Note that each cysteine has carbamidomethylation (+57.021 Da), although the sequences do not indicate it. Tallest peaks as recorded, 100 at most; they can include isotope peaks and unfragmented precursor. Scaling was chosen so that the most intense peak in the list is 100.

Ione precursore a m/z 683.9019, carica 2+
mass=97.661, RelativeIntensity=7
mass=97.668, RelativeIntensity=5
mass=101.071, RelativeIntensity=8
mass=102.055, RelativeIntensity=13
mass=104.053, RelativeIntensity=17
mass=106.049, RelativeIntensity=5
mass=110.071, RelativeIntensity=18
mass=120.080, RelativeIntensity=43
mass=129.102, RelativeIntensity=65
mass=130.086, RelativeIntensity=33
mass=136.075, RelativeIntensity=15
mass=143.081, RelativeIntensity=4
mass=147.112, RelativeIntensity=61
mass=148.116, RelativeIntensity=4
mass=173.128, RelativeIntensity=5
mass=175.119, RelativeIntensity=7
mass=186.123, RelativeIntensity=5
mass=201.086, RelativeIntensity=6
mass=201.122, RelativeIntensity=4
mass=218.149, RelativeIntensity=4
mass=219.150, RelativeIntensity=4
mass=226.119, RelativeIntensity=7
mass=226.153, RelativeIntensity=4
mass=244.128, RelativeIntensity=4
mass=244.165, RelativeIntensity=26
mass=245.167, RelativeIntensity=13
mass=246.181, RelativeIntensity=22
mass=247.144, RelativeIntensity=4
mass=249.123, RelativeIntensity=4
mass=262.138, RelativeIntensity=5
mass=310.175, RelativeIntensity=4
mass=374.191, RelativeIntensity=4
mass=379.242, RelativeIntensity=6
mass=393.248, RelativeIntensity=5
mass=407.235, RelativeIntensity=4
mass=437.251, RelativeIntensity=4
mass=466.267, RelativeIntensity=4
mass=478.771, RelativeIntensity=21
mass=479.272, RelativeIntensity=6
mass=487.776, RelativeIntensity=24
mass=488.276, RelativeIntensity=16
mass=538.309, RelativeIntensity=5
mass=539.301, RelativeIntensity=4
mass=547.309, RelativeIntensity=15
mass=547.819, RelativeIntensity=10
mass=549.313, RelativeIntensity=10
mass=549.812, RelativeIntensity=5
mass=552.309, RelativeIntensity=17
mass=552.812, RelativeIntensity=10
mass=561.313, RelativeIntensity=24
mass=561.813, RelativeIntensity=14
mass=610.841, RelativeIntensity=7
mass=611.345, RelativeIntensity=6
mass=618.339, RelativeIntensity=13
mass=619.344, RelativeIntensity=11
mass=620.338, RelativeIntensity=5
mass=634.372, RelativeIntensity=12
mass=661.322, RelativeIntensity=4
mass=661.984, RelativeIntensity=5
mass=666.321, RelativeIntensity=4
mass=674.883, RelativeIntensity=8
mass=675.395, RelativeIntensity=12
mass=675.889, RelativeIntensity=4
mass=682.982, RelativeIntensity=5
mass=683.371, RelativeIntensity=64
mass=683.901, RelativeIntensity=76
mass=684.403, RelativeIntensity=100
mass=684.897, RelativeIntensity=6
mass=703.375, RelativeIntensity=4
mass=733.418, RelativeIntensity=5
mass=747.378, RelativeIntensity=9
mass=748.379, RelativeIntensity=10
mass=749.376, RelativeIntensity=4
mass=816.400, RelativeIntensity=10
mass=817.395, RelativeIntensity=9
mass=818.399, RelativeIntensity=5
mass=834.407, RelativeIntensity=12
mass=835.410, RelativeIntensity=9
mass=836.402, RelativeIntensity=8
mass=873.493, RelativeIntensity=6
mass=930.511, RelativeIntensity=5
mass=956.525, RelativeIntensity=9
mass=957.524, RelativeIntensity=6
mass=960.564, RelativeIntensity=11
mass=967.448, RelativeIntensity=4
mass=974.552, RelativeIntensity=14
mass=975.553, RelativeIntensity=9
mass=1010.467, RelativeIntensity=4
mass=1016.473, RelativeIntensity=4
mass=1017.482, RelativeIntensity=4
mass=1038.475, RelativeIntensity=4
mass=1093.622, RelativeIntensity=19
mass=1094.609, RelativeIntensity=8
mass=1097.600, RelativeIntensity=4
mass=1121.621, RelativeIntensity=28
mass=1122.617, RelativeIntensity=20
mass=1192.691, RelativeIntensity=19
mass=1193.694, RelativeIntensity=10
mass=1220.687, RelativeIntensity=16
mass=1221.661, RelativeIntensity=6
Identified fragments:
mz,ion
147.112,y1
246.181,y2
393.248,y3
733.418,y7
960.564,y9
1097.600,y10
549.313,y10(2+)
407.235,b4
634.372,b6
873.493,b9
437.251,b9(2+)
974.552,b10
487.776,b10(2+)
1121.621,b11
561.313,b11(2+)
1220.687,b12
610.841,b12(2+)
130.086,y1-17
310.175,y6-17(2+)
1192.691,y11-18
956.525,b10-18
478.771,b10-18(2+)
552.309,b11-18(2+)
129.102,a2
379.242,a4
1093.622,a11
674.883,p-18(2+)
675.395,p-17(2+)
683.901,p(2+)
143.081,internal AA
219.150,internal FV-28
226.119,internal AAT-18
244.128,internal AAT
247.144,internal FV
249.123,internal TF
110.071,Imm-H
120.080,Imm-F
148.116,y1 M+1
479.272,b10-18(2+) M+1
488.276,b10(2+) M+1
549.812,y10(2+) M+1
552.812,b11-18(2+) M+1
561.813,b11(2+) M+1
611.345,b12(2+) M+1
684.403,p(2+) M+1
957.524,b10-18 M+1
975.553,b10 M+1
1122.617,b11 M+1
1193.694,y11-18 M+1
Likeliest peptide: VGLHARPAATFVK, 99%
Modified residues: none
Formula: C63H103N19O15
Mass error: +0.8 ppm
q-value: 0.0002
Stretches of unproven order: V1-L3, A5-R6, P7-A9

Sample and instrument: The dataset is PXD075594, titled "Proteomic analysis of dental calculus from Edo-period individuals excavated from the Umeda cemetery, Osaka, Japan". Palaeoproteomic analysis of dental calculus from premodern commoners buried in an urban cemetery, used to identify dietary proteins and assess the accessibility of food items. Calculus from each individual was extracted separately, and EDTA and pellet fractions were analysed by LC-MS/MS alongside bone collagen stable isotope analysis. Sample details: organism: Homo sapiens; material: dental calculus (archaeological). The digest was prepared with trypsin. Tandem mass spectra were obtained on Q Exactive Plus by means of HCD fragmentation.